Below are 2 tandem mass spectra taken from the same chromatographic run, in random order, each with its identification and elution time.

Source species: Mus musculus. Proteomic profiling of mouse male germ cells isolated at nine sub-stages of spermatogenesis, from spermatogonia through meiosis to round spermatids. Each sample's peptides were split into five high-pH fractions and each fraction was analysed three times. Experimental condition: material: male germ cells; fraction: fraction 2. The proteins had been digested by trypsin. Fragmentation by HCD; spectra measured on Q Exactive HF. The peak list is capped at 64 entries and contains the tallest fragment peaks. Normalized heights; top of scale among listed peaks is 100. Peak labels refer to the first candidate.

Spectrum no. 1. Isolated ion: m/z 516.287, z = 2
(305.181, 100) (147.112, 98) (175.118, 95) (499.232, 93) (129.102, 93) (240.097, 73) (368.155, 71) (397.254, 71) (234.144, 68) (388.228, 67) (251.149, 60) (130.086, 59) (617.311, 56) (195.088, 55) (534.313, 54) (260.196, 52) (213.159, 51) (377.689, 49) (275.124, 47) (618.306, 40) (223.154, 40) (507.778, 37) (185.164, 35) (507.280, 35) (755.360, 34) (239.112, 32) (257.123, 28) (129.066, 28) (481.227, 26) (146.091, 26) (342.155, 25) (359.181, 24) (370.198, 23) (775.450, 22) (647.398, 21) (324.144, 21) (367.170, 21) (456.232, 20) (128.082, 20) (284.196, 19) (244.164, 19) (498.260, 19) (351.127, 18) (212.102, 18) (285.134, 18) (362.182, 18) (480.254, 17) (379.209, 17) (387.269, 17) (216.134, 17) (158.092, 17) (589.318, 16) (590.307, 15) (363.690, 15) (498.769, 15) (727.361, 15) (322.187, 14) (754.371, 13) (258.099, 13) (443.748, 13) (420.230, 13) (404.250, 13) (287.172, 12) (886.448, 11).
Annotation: y1-H2O 129.102, y1-NH3 130.086, y1 147.112, IH-CO internal 223.154, b2-H2O 239.112, b2-NH3 240.097, IH internal 251.149, b2 257.123, y2 260.196, HH internal 275.124, b3-H2O 367.170, b3-NH3 368.155, b6-H2O^2 377.689, QIH internal 379.209, y6^2 388.228, y3 397.254, y7-NH3^2 443.748, b4-H2O 480.254, b4 498.260, precursor-H2O^2 507.280, precursor-NH3^2 507.778, y4 534.313, b5-H2O 617.311, y5 647.398, b6-H2O 754.371, b6-NH3 755.360, y6 775.450
Candidate: QQQIHHIK (confident, 99%)
Recorded at 11.5 min

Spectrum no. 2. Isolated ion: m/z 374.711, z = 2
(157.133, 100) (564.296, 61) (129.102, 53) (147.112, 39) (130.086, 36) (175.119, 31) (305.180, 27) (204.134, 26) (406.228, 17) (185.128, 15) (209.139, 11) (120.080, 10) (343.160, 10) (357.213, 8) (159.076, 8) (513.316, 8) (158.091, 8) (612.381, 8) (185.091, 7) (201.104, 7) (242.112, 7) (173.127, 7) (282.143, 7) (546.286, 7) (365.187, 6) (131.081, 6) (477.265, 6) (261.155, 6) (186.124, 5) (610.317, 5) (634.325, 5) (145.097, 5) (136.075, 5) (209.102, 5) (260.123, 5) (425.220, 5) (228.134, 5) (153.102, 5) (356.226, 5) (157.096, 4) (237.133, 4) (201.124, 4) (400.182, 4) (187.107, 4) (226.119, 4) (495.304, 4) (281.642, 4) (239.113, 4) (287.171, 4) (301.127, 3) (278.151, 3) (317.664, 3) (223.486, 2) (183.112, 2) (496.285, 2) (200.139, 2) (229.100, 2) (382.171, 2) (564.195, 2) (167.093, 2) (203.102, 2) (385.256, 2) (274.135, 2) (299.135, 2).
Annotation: y1-H2O 129.102, y1-NH3 130.086, SA-CO internal 131.081, y1 147.112, a2 157.133, SA internal 159.076, IS-CO internal 173.127, IS-H2O internal 183.112, TT-H2O internal 185.091, b2 185.128, y2-H2O 186.124, y2-NH3 187.107, IS internal 201.124, TT internal 203.102, y2 204.134, SAT-H2O internal 242.112, SAT internal 260.123, y6-NH3^2 274.135, y3-H2O 287.171, y3 305.180, y4 406.228, y5 477.265, y6-H2O 546.286, y6 564.296
Candidate: AISATTGK (confident, 99%)
Recorded at 13.3 min